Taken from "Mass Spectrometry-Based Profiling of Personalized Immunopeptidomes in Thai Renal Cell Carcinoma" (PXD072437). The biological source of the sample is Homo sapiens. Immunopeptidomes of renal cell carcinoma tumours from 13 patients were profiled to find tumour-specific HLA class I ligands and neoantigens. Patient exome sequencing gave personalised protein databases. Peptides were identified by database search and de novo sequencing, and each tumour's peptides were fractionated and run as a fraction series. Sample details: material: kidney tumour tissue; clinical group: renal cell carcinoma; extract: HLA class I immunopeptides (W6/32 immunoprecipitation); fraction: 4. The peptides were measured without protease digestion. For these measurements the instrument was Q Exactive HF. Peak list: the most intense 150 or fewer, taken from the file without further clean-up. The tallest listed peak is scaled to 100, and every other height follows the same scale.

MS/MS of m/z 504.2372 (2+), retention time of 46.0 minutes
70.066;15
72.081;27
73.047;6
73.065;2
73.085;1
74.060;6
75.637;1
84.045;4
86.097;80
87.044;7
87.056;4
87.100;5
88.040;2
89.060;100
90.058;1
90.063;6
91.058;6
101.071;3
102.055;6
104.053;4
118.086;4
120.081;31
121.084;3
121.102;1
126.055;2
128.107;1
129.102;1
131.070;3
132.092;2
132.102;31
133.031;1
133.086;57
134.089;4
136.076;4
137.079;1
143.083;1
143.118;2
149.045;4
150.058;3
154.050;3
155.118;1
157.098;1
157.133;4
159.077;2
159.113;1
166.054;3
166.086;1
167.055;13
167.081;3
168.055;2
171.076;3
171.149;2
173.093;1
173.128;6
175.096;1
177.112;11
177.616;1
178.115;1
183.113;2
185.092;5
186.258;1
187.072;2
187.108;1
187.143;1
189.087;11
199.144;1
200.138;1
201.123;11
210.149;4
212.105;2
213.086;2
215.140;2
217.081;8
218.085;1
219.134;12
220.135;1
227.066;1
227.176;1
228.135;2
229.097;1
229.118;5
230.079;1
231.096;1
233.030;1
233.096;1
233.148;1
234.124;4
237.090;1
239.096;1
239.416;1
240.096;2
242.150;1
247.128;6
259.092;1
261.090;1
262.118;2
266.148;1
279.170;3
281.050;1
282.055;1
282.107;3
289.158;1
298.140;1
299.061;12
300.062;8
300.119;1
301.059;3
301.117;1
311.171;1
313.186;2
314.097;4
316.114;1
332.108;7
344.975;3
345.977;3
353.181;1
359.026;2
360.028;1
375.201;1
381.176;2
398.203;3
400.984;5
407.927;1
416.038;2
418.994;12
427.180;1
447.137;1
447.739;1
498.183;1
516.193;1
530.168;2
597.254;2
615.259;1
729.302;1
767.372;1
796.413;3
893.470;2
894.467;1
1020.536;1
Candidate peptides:
#1 SEDPSVNFL (99%)
PTMs: none; Molecular formula: C44H66N10O17; Calculated mass: 1006.4607 Da; Precursor error: -0.9 ppm; Backbone bonds with an ion: 6 of 8; Protein: Sequestosome-1 (SQSTM1, Q13501); Precursor neutral mass: 1006.460 Da; Order not fixed by the main ion series: S1-E2, P4-S5
Ions assigned:
  70.066 P immonium
  72.081 V immonium
  73.085 V immonium M+1
  84.045 E-H2O immonium
  86.097 L/I immonium
  87.056 N immonium
  87.100 L/I immonium M+1
  88.040 D immonium
  102.055 E immonium
  120.081 F immonium
  121.084 F immonium M+1
  132.102 y_1
  189.087 a_2
  217.081 b_2
  218.085 b_2 M+1
  279.170 y_2
  282.107 internal DPS-H2O
  300.119 internal DPS
  314.097 b_3-H2O
  332.108 b_3
  375.201 y_3-H2O
  398.203 internal PSVN
  498.183 b_5-H2O
  516.193 b_5
  597.254 b_6-H2O
  615.259 b_6
  729.302 b_7